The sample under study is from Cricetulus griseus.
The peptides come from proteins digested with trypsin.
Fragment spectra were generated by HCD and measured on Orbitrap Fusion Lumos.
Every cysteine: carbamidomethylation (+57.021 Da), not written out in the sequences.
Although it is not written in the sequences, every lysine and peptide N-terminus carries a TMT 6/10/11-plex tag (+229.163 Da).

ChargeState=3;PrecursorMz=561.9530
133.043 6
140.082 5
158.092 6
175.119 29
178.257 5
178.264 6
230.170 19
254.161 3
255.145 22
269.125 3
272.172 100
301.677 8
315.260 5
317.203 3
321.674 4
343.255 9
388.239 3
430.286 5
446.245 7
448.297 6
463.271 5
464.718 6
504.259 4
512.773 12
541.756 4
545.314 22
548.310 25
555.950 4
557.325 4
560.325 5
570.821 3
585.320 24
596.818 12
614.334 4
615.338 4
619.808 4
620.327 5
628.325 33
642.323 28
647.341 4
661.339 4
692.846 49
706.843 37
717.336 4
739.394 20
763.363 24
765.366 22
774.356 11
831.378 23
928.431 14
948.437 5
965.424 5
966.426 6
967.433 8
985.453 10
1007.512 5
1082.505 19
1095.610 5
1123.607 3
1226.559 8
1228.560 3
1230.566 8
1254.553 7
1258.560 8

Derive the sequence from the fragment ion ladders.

Charge 3+ and m/z 561.9530 put the neutral mass of the precursor at 1682.837 Da.

y ladder from the C-terminus, baseline water + proton = 19.018:
y1 175.119: +156.101 = R
y2 272.172: +97.053 = P
y? 717.336: +445.164 = a gap that this step does not resolve
y? 774.356: +57.020 = G
y? 831.378: +57.022 = G
y? 928.431: +97.053 = P
y? 985.453: +57.022 = G
y? 1082.505: +97.052 = P
Last y -> MH+ (whole peptide): 601.34 = tentatively W + W, after taking off the terminal +229.16

b series read N-terminus first; origin at a proton (1.007):
b1 317.203: +316.196 = S with the terminal +229.16
b2 446.245: +129.042 = E
b? 1123.607: +677.362 = a gap that this step does not resolve

Given the precursor mass, the b ion at 446.245 and the y ion at 1082.505 break bonds that are 156.10 apart: R
Given the precursor mass, the b ion at 1123.607 and the y ion at 717.336 break bonds that are 156.09 apart: maybe R, or G + V; order not shown
Given the precursor mass, the b ion at 1123.607 and the y ion at 272.172 break bonds that are 289.07 apart: maybe C(+57.02) + E; order not shown

What the steps support is SERPGPGG<gap 156.09><gap 289.07>PR; they leave the rest open.

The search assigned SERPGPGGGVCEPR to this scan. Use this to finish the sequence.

GV weighs 156.090, for the gap of 156.09.
C[+57.0215]E weighs 289.073, for the gap of 289.07.
Calculated mass 1682.836 Da; observed 1682.837 Da.

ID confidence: 99%
Identified fragments: y1 at 175.119 | y2 at 272.172 | y6 at 717.336 | y7 at 774.356 | y8 at 831.378 | y9 at 928.431 | y9^2 at 464.718 | y10 at 985.453 | y11 at 1082.505 | y11^2 at 541.756 | y12^2 at 619.808 | b1 at 317.203 | b2 at 446.245 | b3^2 at 301.677 | b9^2 at 512.773 | b10 at 1123.607 | b11^2 at 642.323 | b12^2 at 706.843 | y1-NH3 at 158.092 | y2-H2O at 254.161 | y2-NH3 at 255.145 | y10-H2O at 967.433 | b3-NH3 at 585.320 | b5-NH3 at 739.394 | b9-NH3 at 1007.512 | b9-NH3^2 at 504.259 | a10 at 1095.610 | precursor-H2O^3 at 555.950 | internal-GPGG at 269.125 | imm. C(cam) at 133.043 | cleaved tag at 230.170